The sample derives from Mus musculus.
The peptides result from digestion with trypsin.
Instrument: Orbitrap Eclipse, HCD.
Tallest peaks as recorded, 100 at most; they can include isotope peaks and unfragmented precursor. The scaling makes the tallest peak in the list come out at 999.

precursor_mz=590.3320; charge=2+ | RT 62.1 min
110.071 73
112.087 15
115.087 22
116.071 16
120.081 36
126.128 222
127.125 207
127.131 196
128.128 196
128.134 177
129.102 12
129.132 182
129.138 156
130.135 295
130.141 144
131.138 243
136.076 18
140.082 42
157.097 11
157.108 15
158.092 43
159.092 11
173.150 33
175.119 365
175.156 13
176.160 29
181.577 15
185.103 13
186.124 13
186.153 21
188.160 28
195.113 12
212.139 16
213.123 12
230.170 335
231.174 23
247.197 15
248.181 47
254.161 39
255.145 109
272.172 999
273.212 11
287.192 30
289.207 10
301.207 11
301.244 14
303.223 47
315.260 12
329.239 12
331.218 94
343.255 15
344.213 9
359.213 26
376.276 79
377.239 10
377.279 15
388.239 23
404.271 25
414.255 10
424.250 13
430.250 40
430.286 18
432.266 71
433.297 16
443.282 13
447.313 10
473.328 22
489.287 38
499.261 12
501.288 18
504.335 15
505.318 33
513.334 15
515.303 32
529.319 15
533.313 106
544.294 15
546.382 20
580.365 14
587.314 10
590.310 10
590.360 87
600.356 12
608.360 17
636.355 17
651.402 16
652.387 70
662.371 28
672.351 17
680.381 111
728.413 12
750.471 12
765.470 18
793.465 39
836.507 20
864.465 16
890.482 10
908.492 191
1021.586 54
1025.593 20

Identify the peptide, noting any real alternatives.
(tmt)-TTTFIDPR
Reliability: 0.99

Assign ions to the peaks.
112.087 imm. R-NH3 | 120.081 imm. F | 126.128 tag reporter | 127.125 tag reporter | 127.131 tag reporter | 128.128 tag reporter | 128.134 tag reporter | 129.132 tag reporter | 129.138 tag reporter | 130.135 tag reporter | 130.141 tag reporter | 131.138 tag reporter | 157.108 y1-H2O | 158.092 y1-NH3 | 175.119 y1 | 230.170 whole tag | 231.174 whole tag+i | 254.161 y2-H2O | 255.145 y2-NH3 | 272.172 y2 | 303.223 a1 | 331.218 b1 | 404.271 a2 | 414.255 b2-H2O | 432.266 b2 | 505.318 a3 | 515.303 b3-H2O | 533.313 b3 | 652.387 a4 | 662.371 b4-H2O | 680.381 b4 | 765.470 a5 | 793.465 b5 | 890.482 b6-H2O | 908.492 b6

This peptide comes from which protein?
E3 ubiquitin-protein ligase HECW2 (Hecw2, Q6I6G8), residues 1016 to 1023.

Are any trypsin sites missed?
Missed cleavages: none.

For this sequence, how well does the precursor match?
Theory gives m/z 590.3322; the error is then -0.3 ppm.